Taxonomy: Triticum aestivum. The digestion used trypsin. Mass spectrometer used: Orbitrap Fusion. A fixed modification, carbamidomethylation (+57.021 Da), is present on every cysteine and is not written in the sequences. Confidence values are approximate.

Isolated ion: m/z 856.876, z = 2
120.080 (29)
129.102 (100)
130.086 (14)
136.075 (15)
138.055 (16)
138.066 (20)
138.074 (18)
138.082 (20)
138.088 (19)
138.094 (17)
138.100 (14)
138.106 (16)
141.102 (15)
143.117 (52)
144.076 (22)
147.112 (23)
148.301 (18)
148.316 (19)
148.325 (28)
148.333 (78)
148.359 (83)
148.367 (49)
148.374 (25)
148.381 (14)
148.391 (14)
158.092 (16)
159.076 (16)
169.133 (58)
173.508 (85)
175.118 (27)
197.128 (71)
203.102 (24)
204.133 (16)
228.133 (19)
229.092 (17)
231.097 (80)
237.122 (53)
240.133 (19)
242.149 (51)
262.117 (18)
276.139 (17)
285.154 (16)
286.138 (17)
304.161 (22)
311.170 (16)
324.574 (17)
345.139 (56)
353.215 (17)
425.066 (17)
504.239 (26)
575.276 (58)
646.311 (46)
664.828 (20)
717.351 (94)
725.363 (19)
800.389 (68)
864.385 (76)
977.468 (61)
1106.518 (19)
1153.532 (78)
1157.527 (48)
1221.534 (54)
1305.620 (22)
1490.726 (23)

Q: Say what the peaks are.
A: 175.118: y1+ +R, 304.161: y2+ +E, 504.239: y4+ +AE, 575.276: y5+ +A, 646.311: y6+ +A, 717.351: y7+ +A, 864.385: y8+ +M(+15.99), 977.468: y9+ +L, 1106.518: y10+ +E, 1221.534: y11+ +D, 231.097: b2+ +TE, 345.139: b3+ +N, 158.092: y1-NH3+, 800.389: y8-CH4SO+, 203.102: a2+, 285.154: int. AAAA, 120.080: imm. F

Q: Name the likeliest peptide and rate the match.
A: TENFDELM(+15.99)AAAAEER [99%]